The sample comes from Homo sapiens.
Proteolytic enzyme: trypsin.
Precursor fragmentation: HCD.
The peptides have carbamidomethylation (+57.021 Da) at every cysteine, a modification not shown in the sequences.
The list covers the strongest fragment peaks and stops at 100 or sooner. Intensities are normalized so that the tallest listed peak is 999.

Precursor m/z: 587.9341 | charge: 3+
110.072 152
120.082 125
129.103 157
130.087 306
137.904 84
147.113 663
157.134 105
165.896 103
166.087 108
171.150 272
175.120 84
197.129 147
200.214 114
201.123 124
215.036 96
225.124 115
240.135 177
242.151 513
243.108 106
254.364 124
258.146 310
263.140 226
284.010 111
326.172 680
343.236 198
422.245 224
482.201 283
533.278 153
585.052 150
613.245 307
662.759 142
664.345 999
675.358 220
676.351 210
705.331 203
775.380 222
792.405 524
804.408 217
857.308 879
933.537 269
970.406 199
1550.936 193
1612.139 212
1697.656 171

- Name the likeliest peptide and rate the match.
  HQSEMEDLQNQFQK
Probability: 99%

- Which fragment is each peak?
  664.345 y5; 857.308 b7; 147.113 y1; 792.405 y6; 242.151 int LQ; 258.146 y2-NH3; 613.245 b5; 130.087 y1-NH3; 482.201 b4; 422.245 y3; 775.380 y6-NH3; 705.331 y11^2; 970.406 b8; 129.103 y1-H2O; 533.278 y4-NH3; 110.072 imm H; 120.082 imm F; 243.108 int QN